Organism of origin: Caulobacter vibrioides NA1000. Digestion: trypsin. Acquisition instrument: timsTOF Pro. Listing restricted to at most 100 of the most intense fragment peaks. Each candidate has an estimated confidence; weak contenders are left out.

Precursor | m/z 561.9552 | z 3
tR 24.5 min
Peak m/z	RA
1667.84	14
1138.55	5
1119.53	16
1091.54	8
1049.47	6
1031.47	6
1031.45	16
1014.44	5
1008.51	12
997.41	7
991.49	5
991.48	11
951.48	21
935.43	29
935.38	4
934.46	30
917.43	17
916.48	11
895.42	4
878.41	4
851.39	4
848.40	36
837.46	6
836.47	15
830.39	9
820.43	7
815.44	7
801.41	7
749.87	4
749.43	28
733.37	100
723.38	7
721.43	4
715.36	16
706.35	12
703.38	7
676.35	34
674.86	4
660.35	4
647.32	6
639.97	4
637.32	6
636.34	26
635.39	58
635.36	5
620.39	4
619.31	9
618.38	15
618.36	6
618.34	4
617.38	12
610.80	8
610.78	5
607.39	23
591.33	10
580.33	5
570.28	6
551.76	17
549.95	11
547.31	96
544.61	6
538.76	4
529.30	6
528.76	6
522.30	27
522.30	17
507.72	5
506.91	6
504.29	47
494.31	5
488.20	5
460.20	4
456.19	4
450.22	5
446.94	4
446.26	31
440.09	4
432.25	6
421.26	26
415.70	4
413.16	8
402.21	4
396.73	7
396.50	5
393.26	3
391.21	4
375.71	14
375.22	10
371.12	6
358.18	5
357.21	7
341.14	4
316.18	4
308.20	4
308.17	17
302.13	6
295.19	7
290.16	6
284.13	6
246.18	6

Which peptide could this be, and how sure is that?
IGHLTINSDGETAEVK, probability 99%

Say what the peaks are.
246.18 [y2] | 375.22 [y3] | 446.26 [y4] | 547.31 [y5] | 676.35 [y6] | 733.37 [y7] | 848.40 [y8] | 935.43 [y9] | 1049.47 [y10] | 308.17 [b3] | 421.26 [b4] | 522.30 [b5] | 635.39 [b6] | 749.43 [b7] | 836.47 [b8] | 951.48 [b9] | 1008.51 [b10] | 357.21 [y3-18] | 529.30 [y5-18] | 715.36 [y7-18] | 358.18 [y7-18^2] | 830.39 [y8-18] | 415.70 [y8-18^2] | 917.43 [y9-18] | 1031.47 [y10-18] | 290.16 [b3-18] | 504.29 [b5-18] | 617.38 [b6-18] | 934.46 [b9-17] | 991.48 [b10-17] | 1119.53 [b11-18] | 610.80 [b12-18^2] | 393.26 [a4] | 494.31 [a5] | 607.39 [a6] | 721.43 [a7] | 284.13 [internal ETA-18] | 302.13 [internal ETA]

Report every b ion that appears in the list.
b3, b4, b5, b6, b7, b8, b9 and b10.

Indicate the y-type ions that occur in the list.
y2, y3, y4, y5, y6, y7, y8, y9 and y10.